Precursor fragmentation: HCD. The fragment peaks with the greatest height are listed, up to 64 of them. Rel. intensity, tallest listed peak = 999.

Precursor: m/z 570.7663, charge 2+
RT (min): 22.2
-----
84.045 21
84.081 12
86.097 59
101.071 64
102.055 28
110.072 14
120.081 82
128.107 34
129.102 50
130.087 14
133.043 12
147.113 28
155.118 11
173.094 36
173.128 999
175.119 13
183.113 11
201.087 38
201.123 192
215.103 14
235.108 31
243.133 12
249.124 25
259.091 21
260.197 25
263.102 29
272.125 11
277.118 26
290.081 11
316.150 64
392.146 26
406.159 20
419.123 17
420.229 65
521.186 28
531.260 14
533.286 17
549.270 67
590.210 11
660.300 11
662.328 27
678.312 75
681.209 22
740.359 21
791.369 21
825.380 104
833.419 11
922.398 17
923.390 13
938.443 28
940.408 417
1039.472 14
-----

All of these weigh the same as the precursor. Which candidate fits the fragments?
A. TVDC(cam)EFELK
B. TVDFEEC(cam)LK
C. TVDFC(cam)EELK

Choice B (TVDFEEC(cam)LK). Matched b and y ions stand at 7 for A, 10 for B and 8 for C.

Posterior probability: 0.99
Ions assigned: y1 +K at 147.113 | y2 +L at 260.197 | y3 +C(cam) at 420.229 | y4 +E at 549.270 | y5 +E at 678.312 | y6 +F at 825.380 | y7 +D at 940.408 | y8 +V at 1039.472 | b2 +TV at 201.123 | b3 +D at 316.150 | y1-H2O at 129.102 | y1-NH3 at 130.087 | y4-H2O at 531.260 | y5-H2O at 660.300 | y7-H2O at 922.398 | y7-NH3 at 923.390 | b2-H2O at 183.113 | a2 at 173.128 | internal-VD at 215.103 | internal-DF-CO at 235.108 | internal-FE-CO at 249.124 | internal-EE at 259.091 | internal-DF at 263.102 | internal-FE at 277.118 | internal-EC(cam) at 290.081 | internal-DFE at 392.146 | internal-FEE at 406.159 | internal-EEC(cam) at 419.123 | internal-DFEE at 521.186 | Imm-E-H2O at 84.045 | Imm-K-NH3 at 84.081 | Imm-L/I at 86.097 | Imm-E at 102.055 | Imm-F at 120.081 | Imm-C(cam) at 133.043